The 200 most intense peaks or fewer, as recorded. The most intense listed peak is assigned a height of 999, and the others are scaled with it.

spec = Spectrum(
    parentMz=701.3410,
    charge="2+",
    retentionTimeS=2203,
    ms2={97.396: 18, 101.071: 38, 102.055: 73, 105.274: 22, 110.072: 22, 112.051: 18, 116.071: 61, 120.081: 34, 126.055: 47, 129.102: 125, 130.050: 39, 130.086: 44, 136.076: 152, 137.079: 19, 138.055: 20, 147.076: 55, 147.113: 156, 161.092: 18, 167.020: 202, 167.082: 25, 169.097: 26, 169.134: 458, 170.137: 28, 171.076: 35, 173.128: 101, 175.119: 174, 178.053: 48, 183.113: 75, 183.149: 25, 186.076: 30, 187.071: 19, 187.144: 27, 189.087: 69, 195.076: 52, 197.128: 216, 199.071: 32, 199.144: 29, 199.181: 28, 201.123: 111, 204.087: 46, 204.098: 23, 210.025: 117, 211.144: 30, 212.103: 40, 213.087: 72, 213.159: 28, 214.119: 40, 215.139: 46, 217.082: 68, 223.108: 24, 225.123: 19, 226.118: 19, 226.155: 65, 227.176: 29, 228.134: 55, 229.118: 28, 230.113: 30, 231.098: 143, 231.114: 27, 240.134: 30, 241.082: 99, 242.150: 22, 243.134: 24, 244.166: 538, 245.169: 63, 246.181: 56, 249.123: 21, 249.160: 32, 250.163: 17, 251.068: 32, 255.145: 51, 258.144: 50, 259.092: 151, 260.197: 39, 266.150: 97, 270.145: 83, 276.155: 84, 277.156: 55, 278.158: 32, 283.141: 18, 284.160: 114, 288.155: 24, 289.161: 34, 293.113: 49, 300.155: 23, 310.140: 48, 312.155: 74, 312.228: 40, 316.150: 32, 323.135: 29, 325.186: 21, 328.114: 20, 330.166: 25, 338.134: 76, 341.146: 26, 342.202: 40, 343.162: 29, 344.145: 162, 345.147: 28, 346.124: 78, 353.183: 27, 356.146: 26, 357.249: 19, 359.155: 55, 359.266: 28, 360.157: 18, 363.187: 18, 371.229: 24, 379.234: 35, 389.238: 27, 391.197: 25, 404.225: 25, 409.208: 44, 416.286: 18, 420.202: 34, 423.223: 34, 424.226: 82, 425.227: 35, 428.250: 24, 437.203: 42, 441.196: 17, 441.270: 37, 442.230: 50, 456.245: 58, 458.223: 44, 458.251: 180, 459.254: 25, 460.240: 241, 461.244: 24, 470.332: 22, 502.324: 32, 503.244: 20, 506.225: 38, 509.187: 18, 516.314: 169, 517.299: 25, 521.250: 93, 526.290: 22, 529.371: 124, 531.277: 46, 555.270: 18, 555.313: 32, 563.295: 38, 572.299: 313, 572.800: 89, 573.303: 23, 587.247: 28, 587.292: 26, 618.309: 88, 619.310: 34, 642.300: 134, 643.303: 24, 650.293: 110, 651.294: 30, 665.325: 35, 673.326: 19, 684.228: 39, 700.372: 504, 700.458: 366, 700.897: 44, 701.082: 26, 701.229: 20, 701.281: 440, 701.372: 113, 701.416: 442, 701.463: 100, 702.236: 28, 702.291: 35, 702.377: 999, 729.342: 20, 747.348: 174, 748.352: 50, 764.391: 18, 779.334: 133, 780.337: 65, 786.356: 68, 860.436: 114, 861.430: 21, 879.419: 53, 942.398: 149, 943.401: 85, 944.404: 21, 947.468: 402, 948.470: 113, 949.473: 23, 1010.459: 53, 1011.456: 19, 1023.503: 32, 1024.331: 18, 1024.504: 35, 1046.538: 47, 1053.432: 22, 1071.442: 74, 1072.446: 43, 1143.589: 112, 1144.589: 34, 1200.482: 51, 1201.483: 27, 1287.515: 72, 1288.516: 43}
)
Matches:
1. EEPVSIESAPSEK (0.99)
Elemental formula: C59H96N14O25
Calculated mass: 1400.6671 Da
Precursor mass error: +0.2 ppm
Intensity explained: 24%
Protein's organism: Porites lobata
Measured neutral mass: 1400.667 Da
Residues whose order the peaks leave open: none
Peak labels:
| m/z | ion |
|---|---|
| 102.055 | a1 |
| 129.102 | y1-H2O |
| 130.086 | y1-NH3 |
| 147.113 | y1 |
| 231.098 | a2 |
| 241.082 | b2-H2O |
| 258.144 | y2-H2O |
| 259.092 | b2 |
| 266.150 | int. PVS-H2O |
| 276.155 | y2 |
| 284.160 | int. PVS |
| 312.155 | int. SIE-H2O |
| 330.166 | int. SIE |
| 338.134 | b3-H2O |
| 343.162 | int. SAPS |
| 356.146 | b3 |
| 363.187 | y3 |
| 437.203 | b4-H2O |
| 442.230 | y4-H2O |
| 460.240 | y4 |
| 461.244 | y4 13C |
| 526.290 | int. PVSIE |
| 531.277 | y5 |
| 563.295 | y11-H2O^2 |
| 572.299 | y11^2 |
| 572.800 | y11^2 13C |
| 573.303 | y11^2 13C2 |
| 618.309 | y6 |
| 619.310 | y6 13C |
| 729.342 | y7-H2O |
| 747.348 | y7 |
| 748.352 | y7 13C |
| 860.436 | y8 |
| 947.468 | y9 |
| 948.470 | y9 13C |
| 949.473 | y9 13C2 |
| 1046.538 | y10 |
| 1143.589 | y11 |
| 1144.589 | y11 13C |

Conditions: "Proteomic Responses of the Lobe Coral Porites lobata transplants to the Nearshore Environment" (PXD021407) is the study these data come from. Sample: Porites lobata. Conditions of this sample: material: coral fragment; extract: host S9 post-mitochondrial protein fraction, tryptic digest. The proteins underwent trypsin digestion. Fragmentation by HCD; spectra measured on Q Exactive.